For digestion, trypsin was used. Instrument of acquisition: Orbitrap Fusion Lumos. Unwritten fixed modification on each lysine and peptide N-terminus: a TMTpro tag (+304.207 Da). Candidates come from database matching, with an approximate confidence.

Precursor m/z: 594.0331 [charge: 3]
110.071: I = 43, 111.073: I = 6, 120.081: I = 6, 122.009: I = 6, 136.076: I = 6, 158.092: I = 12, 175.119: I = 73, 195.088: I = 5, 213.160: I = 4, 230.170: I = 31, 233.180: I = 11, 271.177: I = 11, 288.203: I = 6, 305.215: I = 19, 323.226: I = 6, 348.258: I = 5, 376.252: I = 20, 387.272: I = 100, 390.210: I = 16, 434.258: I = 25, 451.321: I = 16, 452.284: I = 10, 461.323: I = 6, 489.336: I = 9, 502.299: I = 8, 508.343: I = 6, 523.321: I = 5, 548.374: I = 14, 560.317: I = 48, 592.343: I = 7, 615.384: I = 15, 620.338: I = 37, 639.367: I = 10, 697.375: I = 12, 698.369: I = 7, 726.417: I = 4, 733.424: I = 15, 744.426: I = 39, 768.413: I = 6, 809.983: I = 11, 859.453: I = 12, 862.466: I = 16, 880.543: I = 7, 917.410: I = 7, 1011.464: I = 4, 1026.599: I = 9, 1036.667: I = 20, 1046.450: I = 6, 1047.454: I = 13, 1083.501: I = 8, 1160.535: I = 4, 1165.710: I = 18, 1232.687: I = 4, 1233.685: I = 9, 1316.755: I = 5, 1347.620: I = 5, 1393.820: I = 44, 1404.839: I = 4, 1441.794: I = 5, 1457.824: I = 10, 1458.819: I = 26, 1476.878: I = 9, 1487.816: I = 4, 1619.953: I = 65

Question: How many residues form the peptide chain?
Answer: Number of residues: 10.

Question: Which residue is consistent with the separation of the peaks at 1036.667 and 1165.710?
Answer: The gap is 129.043, which matches glutamate (E), residue mass 129.043.

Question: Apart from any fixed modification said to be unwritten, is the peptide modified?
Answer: None to report.

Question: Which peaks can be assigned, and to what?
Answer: 387.272: y3, 175.119: y1, 1393.820: b7, 744.426: y6, 1036.667: b4, 376.252: b1, 305.215: tag ion, 1165.710: b5, 615.384: y5, 859.453: y7, 158.092: y1-NH3, 271.177: y2-NH3, 489.336: b2, 502.299: y4, 288.203: y2, 461.323: b3^2+, 348.258: a1, 726.417: y6-H2O, 1404.839: y9, 213.160: int(VL)

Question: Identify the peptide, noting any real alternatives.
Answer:
- ALKDEIDVLR - 99%